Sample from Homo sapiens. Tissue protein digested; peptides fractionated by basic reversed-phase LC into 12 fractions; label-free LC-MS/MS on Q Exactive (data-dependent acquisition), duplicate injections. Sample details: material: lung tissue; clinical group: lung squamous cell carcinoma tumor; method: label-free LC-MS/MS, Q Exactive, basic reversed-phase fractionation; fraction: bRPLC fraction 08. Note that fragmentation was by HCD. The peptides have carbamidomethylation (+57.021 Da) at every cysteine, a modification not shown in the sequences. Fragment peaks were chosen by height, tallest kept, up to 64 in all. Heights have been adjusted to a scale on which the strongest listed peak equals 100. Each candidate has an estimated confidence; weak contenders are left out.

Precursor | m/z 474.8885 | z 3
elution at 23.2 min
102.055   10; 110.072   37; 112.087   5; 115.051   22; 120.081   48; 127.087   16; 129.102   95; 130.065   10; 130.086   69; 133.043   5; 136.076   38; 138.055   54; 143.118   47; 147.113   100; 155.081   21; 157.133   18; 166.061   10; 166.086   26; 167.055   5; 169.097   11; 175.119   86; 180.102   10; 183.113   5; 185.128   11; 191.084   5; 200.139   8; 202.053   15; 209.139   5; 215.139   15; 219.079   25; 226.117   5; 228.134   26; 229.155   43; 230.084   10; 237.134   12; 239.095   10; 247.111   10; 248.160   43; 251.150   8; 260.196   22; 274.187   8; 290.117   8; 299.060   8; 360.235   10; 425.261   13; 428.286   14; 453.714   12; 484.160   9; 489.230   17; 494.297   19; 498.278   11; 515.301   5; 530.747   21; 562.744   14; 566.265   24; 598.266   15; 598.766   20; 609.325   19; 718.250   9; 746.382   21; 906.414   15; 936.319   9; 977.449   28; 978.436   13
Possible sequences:
1. GGLAM(ox)ACHDSFLK, probability 99%
Modified residues: oxidation on M5
Precursor mass error: +0.4 ppm
Backbone bonds with an ion: 10 of 12
Protein: Protein S100-A11 (S100A11, P31949)
Species: Homo sapiens
Precursor neutral mass: 1421.644 Da
Stretches of unproven order: S10-F11
Ion assignments: y1 (147.113) | y1-18 (129.102) | y1-17 (130.086) | immonium F (120.081) | immonium H (110.072) | y8 (977.449) | b3 (228.134) | y10-64^2 (566.265) | y2 (260.196) | b2 (115.051) | y9-64^2 (530.747) | y6 (746.382) | y10^2 M+1 (598.766) | y4 (494.297) | y5 (609.325) | y8^2 (489.230) | y10^2 (598.266) | y7 (906.414) | y9^2 (562.744) | y7^2 (453.714) | internal ACHD (484.160) | a3 (200.139) | internal AM(ox)A (290.117) | immonium C(cam) (133.043)